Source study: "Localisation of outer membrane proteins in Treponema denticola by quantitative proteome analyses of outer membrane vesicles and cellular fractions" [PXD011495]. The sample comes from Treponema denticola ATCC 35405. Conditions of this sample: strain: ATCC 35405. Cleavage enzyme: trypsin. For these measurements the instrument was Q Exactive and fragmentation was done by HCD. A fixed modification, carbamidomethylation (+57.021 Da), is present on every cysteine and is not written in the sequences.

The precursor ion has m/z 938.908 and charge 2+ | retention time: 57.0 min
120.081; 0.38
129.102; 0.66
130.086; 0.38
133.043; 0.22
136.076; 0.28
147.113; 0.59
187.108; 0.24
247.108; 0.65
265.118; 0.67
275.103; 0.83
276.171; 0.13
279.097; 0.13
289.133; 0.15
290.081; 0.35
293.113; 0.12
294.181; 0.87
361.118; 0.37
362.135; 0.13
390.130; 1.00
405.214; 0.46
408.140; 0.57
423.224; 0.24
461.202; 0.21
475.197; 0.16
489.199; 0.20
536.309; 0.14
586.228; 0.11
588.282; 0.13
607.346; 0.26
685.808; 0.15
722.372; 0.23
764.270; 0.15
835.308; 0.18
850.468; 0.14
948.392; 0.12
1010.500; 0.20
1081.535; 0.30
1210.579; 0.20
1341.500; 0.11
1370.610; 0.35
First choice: EYDVCEACKDAIEFK - 99%
Mods: only the fixed ones | Bond coverage: 13 of 14 | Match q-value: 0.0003 | Protein match: Uncharacterized protein (TDE_1483, Q73MM5) | Location: 27-41 | Taxon: Treponema denticola
Matched peaks:
390.130 → b3-H2O
294.181 → y2
275.103 → b2-H2O
265.118 → a2
129.102 → y1-H2O
147.113 → y1
408.140 → b3
405.214 → y3-H2O
120.081 → imm. F
130.086 → y1-NH3
361.118 → int CEA
1370.610 → y11
290.081 → int CE
1081.535 → y9
136.076 → imm. Y
607.346 → y5
423.224 → y3
722.372 → y6
133.043 → imm. C(cam)
1010.500 → y8
489.199 → b4-H2O
1210.579 → y10
475.197 → int ACKD
289.133 → int CK
685.808 → y11 2+
850.468 → y7
536.309 → y4
279.097 → int YD
276.171 → y2-H2O
293.113 → b2
1341.500 → b11